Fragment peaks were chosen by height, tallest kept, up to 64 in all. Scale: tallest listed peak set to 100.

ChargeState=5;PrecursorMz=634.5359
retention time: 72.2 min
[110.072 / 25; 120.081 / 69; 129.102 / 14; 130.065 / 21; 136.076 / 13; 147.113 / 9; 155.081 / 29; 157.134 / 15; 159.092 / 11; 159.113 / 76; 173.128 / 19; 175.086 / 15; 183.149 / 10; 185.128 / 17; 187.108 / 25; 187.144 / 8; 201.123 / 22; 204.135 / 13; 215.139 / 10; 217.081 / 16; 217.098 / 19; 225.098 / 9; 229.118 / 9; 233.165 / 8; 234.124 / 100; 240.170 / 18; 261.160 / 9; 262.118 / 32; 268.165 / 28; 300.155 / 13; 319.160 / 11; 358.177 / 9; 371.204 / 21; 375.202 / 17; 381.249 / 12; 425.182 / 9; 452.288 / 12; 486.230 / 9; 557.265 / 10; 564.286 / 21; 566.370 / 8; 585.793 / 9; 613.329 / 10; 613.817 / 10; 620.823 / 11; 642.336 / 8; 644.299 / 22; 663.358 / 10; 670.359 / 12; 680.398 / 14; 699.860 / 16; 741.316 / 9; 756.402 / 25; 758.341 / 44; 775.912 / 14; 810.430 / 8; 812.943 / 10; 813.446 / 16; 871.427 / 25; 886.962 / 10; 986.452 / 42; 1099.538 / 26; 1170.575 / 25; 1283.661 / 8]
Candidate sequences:
  NFLTVASHPGLHSASVPGILALDINSADHSK | high, 99%
Bond coverage: 15 of 30 | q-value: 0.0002
Peak labels: 147.11 = y1 +K; 371.20 = y3 +HS; 486.23 = y4 +D; 557.27 = y5 +A; 644.30 = y6 +S; 758.34 = y7 +N; 871.43 = y8 +I; 986.45 = y9 +D; 1099.54 = y10 +L; 1170.58 = y11 +A; 585.79 = y11 2+; 1283.66 = y12 +L; 642.34 = y12 2+; 775.91 = y15 2+ +PGI; 262.12 = b2 +NF; 375.20 = b3 +L; 886.96 = b18 2+; 129.10 = y1-H2O; 741.32 = y7-NH3; 358.18 = b3-NH3; 234.12 = a2; 155.08 = internal PG; 157.13 = internal LA-CO; 159.11 = internal SV-CO; 173.13 = internal TV-CO; 185.13 = internal LA; 187.11 = internal SV; 187.14 = internal LT-CO; 201.12 = internal TV; 215.14 = internal LT; 225.10 = internal SH; 229.12 = internal LD; 233.17 = internal FL-CO; 261.16 = internal FL; 268.17 = internal PGL; 300.16 = internal ALD; 381.25 = internal PGIL; 452.29 = internal PGILA; 110.07 = imm. H; 120.08 = imm. F

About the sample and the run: organism=Drosophila melanogaster. The peptides result from digestion with trypsin. Peptides were fragmented with HCD and the spectra were recorded on Q Exactive.